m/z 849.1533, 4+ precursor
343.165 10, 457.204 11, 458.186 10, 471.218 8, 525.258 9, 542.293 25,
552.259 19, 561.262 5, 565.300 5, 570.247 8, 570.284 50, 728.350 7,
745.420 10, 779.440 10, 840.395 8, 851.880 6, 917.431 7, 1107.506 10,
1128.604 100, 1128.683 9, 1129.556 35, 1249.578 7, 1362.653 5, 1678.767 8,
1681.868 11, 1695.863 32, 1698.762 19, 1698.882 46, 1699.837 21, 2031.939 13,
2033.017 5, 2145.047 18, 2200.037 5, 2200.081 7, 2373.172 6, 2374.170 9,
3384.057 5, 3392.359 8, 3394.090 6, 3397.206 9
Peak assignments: nothing assigned
Best candidate: none found
Measured neutral mass: 3392.584 Da

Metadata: Organism of origin: Oryza sativa. Sample details: strain: Zhonghua 11; genotype: pAct::DNR1-Flag transgenic; treatment: anti-Flag co-immunoprecipitation of DNR1-Flag; extract: anti-Flag immunoprecipitate, gel band. Protease for the digest: trypsin. Fragmentation by CID; spectra measured on autoflex.